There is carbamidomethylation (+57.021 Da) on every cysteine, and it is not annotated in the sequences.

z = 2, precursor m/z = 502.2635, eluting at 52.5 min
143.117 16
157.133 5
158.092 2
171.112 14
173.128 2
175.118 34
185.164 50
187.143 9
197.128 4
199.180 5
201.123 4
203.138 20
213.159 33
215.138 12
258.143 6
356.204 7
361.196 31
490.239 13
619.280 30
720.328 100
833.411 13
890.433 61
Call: LGITEEWR, 99%
Monoisotopic mass: 1002.5134 Da; Precursor error: -1.0 ppm; Matched intensity: 72%; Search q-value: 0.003; Residues the ladder does not order: none
Fragment ions: 143.117 a2; 158.092 y1-NH3; 171.112 b2; 175.118 y1; 187.143 IT-CO internal; 197.128 IT-H2O internal; 215.138 IT internal; 361.196 y2; 490.239 y3; 619.280 y4; 720.328 y5; 833.411 y6; 890.433 y7

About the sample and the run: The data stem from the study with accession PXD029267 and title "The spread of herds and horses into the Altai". Ancient human dental calculus from Bronze and Iron Age burials was analysed by shotgun proteomics to detect dietary (dairy) proteins and their animal sources over time. Samples span the Early Bronze Age to the Late Iron Age, and some individuals were extracted twice with different protocols. Dental calculus demineralised in 0.5 M EDTA, reduced, alkylated, trypsin digested via FASP (Z samples) or SP3 (DA samples), C18 StageTip clean-up; nanoLC C18 HSS T3, data-dependent HCD top-12 on Q Exactive or Q Exactive HF. Recorded for this sample: organism: Homo sapiens; material: dental calculus (ancient). Digested with trypsin. Instrument of acquisition: Q Exactive HF.